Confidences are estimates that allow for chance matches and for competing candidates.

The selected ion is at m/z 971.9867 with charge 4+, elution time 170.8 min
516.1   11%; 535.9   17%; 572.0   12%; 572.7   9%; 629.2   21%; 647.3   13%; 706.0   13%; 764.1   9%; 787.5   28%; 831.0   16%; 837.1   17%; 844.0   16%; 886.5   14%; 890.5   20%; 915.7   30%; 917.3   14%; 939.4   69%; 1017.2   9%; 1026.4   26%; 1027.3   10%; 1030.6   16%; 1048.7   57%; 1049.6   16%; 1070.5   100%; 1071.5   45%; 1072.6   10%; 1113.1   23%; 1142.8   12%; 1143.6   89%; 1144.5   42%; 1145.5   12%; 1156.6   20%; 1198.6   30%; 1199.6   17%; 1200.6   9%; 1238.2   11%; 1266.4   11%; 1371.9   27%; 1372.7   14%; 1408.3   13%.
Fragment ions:
m/z 886.5: y8
m/z 1070.5: y10 +PS
m/z 535.9: y10^2+
m/z 1198.6: y12 +GA
m/z 1048.7: y21^2+
m/z 1113.1: y22^2+ +E
m/z 1156.6: y23^2+ +S
m/z 1238.2: y24^2+ +Y
m/z 1266.4: y25^2+ +G
m/z 1371.9: y27^2+ +PL
m/z 917.3: b7
m/z 1030.6: b8 +L
m/z 1143.6: b9 +L
m/z 1408.3: b26^2+
m/z 1071.5: y10 isotope
m/z 1144.5: b9 isotope
m/z 1199.6: y12 isotope
ID: [TMT6plex]-EGSLGDELLPLGYSEPEQQEGASAGAPSPTLELASR (0.90)
Mass error: +0.3 ppm
Explained intensity: 58%
Protein match: BTB/POZ domain-containing protein KCTD12 (KCTD12, Q96CX2)
Species: Homo sapiens
Precursor neutral mass: 3883.918 Da
Residues whose order the peaks leave open: E1-E7, P10-L11, P16-A24, G25-A26, P27-S28, P29-R36

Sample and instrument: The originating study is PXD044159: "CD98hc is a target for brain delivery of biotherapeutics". Derived from Homo sapiens. Protease used: trypsin. The instrument was Orbitrap Fusion, and the fragmentation method was CID. MS2 resolution: low (0.5 m/z tolerance).